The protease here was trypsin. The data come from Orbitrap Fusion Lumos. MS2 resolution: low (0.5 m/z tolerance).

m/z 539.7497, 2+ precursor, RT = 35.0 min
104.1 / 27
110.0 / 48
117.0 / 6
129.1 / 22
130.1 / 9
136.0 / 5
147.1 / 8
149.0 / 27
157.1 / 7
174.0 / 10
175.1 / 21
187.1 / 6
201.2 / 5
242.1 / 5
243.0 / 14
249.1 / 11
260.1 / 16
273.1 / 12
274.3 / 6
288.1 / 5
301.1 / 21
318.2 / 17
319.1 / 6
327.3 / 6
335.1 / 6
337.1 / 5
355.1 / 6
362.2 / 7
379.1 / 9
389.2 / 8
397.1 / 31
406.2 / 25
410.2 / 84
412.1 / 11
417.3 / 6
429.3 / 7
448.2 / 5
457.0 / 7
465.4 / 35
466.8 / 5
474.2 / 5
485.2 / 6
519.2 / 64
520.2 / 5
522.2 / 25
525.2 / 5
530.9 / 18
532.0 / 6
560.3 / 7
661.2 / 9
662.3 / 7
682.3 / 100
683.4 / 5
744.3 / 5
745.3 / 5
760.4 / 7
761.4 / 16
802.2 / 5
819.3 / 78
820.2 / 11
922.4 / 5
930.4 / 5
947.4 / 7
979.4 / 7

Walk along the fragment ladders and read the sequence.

Precursor m/z = 539.7497, charge = 2+, neutral mass = 1077.485 Da.

Stepping through the y ions from the C-terminus, beginning from water plus a proton (19.018):
y1 175.1: +156.1 = R
y2 335.1: +160.0 = C(+57.02)
y3 406.2: +71.1 = A
y4 519.2: +113.0 = L/I
y5 682.3: +163.1 = Y
y6 819.3: +137.0 = H
y7 947.4: +128.1 = K/Q
Spacing between the final y ion and MH+: 131.1 = M

Here is the b series, read from the N-terminus and starting from a proton (1.007):
b2 260.1: +259.1 = possibly C(+57.02) + V, or K/Q + M (order not shown)
b3 397.1: +137.0 = H
b4 560.3: +163.2 = Y
b6 744.3: +184.0 = possibly A + L/I, or P + S (order not shown)
From the last b ion up to MH+ less water: 316.2 = possibly C(+57.02) + R (order not shown)

The peptide MQHYLAC(+57.02)R is the match, with a theoretical mass of 1077.485 Da. The mass differences alone cannot distinguish L from I or K from Q.

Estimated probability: 99%
Ions assigned:
110.0 imm H
136.0 imm Y
157.1 y1-H2O
175.1 y1
242.1 b2-H2O
243.0 b2-NH3
260.1 b2
318.2 y2-NH3
335.1 y2
379.1 b3-H2O
389.2 y3-NH3
397.1 b3
406.2 y3
410.2 y6++
474.2 y7++
519.2 y4
520.2 y4 M+1
530.9 p-H2O++
560.3 b4
682.3 y5
683.4 y5 M+1
744.3 b6
819.3 y6
820.2 y6 M+1
930.4 y7-NH3
947.4 y7